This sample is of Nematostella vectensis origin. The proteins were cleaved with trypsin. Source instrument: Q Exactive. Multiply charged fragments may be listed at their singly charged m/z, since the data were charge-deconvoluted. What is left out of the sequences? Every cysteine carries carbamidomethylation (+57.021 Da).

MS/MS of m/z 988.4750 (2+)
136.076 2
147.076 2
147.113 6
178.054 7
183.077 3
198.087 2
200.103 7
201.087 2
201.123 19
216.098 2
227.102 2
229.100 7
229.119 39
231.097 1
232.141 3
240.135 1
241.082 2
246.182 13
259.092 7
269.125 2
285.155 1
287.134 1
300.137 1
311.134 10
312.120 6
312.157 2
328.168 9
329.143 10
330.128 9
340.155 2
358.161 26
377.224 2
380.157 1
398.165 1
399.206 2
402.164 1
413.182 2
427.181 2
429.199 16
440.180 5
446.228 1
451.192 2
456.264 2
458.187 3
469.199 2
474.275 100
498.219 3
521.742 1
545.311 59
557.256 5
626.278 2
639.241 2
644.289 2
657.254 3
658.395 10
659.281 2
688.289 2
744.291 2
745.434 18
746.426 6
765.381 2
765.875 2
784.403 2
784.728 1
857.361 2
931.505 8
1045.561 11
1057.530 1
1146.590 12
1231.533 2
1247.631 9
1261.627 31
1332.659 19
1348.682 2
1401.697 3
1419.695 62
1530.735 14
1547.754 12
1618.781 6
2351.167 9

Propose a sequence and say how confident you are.
VEEAQSADTNWSIAPMVK
P(correct): 0.99
Next best: none found

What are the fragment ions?
y1+	147.113
int. EA-H2O	183.077
int. QS-H2O	198.087
int. AQ	200.103
int. EA	201.087
a2+	201.123
int. QS	216.098
int. PM	229.100
b2+	229.119
int. EE-CO	231.097
int. EE-H2O	241.082
y2+	246.182
int. EE	259.092
int. AQS-H2O	269.125
int. AQS	287.134
int. APM	300.137
int. EAQ-H2O	311.134
int. EEA-H2O	312.120
int. PMV	328.168
int. EAQ	329.143
int. EEA	330.128
b3-H2O+	340.155
b3+	358.161
y3+	377.224
int. APMV	399.206
int. QSAD	402.164
b4+	429.199
y4-H2O+	456.264
int. EEAQ	458.187
y4+	474.275
y5+	545.311
b5+	557.256
b6-H2O+	626.278
b6+	644.289
y6+	658.395
y7+	745.434
y14-H2O++	765.381
y14-NH3++	765.875
y8+	931.505
y9+	1045.561
y10+	1146.590
b11+	1231.533
y11+	1261.627
y12+	1332.659
y13-H2O+	1401.697
y13+	1419.695
y14-NH3+	1530.735
y14+	1547.754
y15+	1618.781

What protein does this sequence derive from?
Proteasome subunit beta (NEMVEDRAFT_v1g167347, A7S7D6), residues 242 to 259.

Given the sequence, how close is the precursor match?
Theoretical m/z = 988.4751, thus error = -0.1 ppm.

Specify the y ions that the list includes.
y1, y2, y3, y4, y5, y6, y7, y8, y9, y10, y11, y12, y13, y14 and y15.

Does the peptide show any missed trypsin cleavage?
None present.